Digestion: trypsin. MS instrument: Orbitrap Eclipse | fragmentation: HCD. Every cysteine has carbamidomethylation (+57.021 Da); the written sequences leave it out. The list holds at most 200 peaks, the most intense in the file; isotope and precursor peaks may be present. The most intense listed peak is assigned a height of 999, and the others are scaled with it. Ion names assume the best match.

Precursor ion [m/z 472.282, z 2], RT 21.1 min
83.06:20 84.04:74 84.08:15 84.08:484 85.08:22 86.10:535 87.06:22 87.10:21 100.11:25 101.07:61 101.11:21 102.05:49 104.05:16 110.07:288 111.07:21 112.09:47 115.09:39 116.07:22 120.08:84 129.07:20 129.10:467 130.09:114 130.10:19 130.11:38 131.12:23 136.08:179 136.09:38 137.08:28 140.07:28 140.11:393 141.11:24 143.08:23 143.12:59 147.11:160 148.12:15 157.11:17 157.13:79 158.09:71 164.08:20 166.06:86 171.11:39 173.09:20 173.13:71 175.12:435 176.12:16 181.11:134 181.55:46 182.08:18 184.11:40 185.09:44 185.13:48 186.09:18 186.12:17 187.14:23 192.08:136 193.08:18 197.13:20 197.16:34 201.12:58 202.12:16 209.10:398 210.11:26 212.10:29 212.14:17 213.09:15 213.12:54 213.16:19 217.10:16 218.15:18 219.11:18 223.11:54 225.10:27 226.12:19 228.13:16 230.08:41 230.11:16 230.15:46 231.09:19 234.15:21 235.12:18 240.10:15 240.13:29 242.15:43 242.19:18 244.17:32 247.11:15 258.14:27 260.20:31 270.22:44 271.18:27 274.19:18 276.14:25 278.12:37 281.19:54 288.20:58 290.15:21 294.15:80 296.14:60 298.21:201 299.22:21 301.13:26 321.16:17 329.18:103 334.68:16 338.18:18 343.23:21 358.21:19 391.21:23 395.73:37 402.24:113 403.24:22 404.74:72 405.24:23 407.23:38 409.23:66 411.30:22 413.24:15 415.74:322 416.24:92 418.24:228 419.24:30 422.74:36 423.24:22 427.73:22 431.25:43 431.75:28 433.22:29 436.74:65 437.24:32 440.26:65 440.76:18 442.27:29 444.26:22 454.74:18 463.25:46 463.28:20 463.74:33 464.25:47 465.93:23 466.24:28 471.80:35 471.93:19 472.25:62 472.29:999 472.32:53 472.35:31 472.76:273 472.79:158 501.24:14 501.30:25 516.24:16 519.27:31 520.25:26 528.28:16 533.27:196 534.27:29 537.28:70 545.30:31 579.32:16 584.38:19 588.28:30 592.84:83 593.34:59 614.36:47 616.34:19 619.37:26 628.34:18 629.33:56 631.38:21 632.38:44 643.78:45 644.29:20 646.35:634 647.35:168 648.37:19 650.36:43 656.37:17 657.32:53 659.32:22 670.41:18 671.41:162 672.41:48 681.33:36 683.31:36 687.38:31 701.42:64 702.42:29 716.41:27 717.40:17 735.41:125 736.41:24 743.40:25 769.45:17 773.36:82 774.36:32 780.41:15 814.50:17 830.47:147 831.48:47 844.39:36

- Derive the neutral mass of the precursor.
  The calculation (m/z − 1.00728) × 2 returns 942.549 Da.

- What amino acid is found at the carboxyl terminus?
  R, that is, arginine.

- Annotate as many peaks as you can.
  m/z 175.12: y(1)
m/z 290.15: y(2)
m/z 418.24: y(3)
m/z 533.27: y(4)
m/z 646.35: y(5)
m/z 830.47: y(6)
m/z 415.74: y(6)²⁺
m/z 298.21: b(2)
m/z 411.30: b(3)
m/z 769.45: b(6)
m/z 157.11: y(1)-H2O
m/z 158.09: y(1)-NH3
m/z 516.24: y(4)-NH3
m/z 628.34: y(5)-H2O
m/z 629.33: y(5)-NH3
m/z 281.19: b(2)-NH3
m/z 270.22: a(2)
m/z 463.28: p-H2O²⁺
m/z 472.29: p²⁺
m/z 413.24: int K(prop)LD
m/z 84.08: Imm-K-NH3
m/z 86.10: Imm-L/I
m/z 101.11: Imm-K
m/z 112.09: Imm-R-NH3
m/z 85.08: Imm-K-NH3 M+1
m/z 87.10: Imm-L/I M+1
m/z 176.12: y(1) M+1
m/z 299.22: b(2) M+1
m/z 416.24: y(6)²⁺ M+1
m/z 419.24: y(3) M+1
m/z 534.27: y(4) M+1
m/z 647.35: y(5) M+1
m/z 831.48: y(6) M+1

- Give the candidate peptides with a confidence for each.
  LK(prop)LDKDR 0.90